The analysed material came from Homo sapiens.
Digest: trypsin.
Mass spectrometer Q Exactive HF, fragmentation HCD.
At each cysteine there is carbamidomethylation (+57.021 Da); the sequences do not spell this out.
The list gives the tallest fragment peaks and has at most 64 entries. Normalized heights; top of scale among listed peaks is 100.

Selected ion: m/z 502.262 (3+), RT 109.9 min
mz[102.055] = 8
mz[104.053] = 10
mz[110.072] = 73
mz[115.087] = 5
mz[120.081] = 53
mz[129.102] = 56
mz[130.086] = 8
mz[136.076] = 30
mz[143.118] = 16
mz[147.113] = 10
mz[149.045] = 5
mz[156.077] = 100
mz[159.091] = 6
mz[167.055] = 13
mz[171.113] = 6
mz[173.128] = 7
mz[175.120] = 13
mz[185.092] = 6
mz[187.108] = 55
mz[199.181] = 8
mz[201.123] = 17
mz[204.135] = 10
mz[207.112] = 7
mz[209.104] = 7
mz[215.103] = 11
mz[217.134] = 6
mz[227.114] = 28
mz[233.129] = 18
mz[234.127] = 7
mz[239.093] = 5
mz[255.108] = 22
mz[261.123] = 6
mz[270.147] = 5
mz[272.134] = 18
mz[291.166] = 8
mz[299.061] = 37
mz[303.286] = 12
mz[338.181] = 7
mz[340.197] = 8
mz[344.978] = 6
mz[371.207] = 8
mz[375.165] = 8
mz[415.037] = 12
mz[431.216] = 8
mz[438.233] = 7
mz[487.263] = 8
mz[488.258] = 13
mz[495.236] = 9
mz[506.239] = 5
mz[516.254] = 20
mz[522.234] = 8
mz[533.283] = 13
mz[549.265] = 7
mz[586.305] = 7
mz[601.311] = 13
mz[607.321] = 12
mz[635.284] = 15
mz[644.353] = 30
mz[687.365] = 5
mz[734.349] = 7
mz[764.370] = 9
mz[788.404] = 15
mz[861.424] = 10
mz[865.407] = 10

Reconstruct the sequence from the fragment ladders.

Given a precursor m/z of 502.262 and a charge of 3+, the neutral mass equals 1503.764 Da.

y series, C-terminal residue first, counted from water plus a proton (19.018):
y1 156.077: +137.059 = H
y2 227.114: +71.037 = A
y3 340.197: +113.083 = L/I
y4 487.263: +147.066 = F
y5 601.311: +114.048 = N
y6 764.370: +163.059 = Y
y7 861.424: +97.054 = P
MH+ exceeds the last y ion by 643.35, corresponding to an unassigned stretch

b ladder (N-terminus first), start = proton (1.007):
b2 272.134: +271.127 = possibly D + R (order not shown)
b4 516.254: +244.120 = possibly F + P, or L/I + M (order not shown)
b5 644.353: +128.099 = K

Combined: {271.127}{244.120}KPYNFLAH. These steps give only the mass of each gap. L = Leu or Ile.

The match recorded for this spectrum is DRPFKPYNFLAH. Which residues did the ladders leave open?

Gap 271.127 -> DR (271.128)
Gap 244.120 -> PF (244.121)
Peptide mass: 1503.762 Da (calculated).

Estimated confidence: 99%
Peaks accounted for:
| m/z | ion |
|---|---|
| 156.077 | y1 |
| 227.114 | y2 |
| 340.197 | y3 |
| 487.263 | y4 |
| 601.311 | y5 |
| 764.370 | y6 |
| 861.424 | y7 |
| 431.216 | y7^2+ |
| 272.134 | b2 |
| 516.254 | b4 |
| 644.353 | b5 |
| 371.207 | b6^2+ |
| 209.104 | y2-H2O |
| 255.108 | b2-NH3 |
| 488.258 | a4 |
| 233.129 | internal PY-CO |
| 261.123 | internal PY |
| 375.165 | internal PYN |
| 522.234 | internal PYNF |
| 110.072 | Imm-H |
| 120.081 | Imm-F |
| 136.076 | Imm-Y |